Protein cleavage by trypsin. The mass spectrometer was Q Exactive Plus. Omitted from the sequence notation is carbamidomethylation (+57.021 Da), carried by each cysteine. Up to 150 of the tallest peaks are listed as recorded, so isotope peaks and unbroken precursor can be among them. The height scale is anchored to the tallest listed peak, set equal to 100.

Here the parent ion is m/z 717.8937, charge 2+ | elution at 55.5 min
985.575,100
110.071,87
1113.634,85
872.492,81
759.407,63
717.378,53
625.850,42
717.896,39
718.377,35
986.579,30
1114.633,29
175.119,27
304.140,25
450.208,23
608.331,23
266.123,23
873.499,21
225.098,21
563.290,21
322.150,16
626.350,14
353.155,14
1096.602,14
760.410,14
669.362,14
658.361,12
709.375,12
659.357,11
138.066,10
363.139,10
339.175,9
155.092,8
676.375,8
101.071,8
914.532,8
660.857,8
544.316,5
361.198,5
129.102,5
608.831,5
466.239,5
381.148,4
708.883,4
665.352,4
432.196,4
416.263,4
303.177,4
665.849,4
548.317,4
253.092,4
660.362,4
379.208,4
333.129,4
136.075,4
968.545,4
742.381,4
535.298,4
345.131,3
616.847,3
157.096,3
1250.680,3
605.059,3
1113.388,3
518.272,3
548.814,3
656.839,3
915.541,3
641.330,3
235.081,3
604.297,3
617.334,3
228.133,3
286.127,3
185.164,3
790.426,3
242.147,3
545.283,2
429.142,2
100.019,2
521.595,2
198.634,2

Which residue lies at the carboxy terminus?
Arginine, R.

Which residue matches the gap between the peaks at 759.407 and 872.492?
The gap is 113.085, which matches leucine or isoleucine (L/I), residue mass 113.084.

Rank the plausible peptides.
PSHQLLTNQLQR
Confidence: secure

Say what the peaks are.
985.575	y_8
110.071	immonium H
1113.634	y_9
872.492	y_7
759.407	y_6
625.850	y_10(2+)
717.896	prec(2+)
986.579	y_8+i
1114.633	y_9+i
175.119	y_1
304.140	b_3-18
450.208	b_4
266.123	internal-HQ
873.499	y_7+i
225.098	internal-SH
563.290	b_5
322.150	b_3
626.350	y_10(2+)+i
353.155	internal-SHQ
1096.602	y_9-17
760.410	y_6+i
669.362	y_11(2+)
658.361	y_5
709.375	prec-17(2+)
676.375	b_6
101.071	immonium Q
660.857	y_11-17(2+)
544.316	y_4
466.239	internal-SHQL
708.883	prec-18(2+)
432.196	b_4-18
416.263	y_3
303.177	y_2
548.317	y_9-18(2+)
379.208	internal-HQL
968.545	y_8-17
742.381	y_6-17
535.298	a_5
616.847	y_10-18(2+)
157.096	a_2
548.814	y_9-18(2+)+i
641.330	y_5-17
617.334	y_10-17(2+)
242.147	internal-QL
545.283	b_5-18

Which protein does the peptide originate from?
THO complex subunit 5 homolog (Thoc5, Q8BKT7), residues 617 to 628.

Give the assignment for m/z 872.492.
m/z: 872.492 | Ion: y_7 | Description: the last 7 residues (LTNQLQR), charge 1+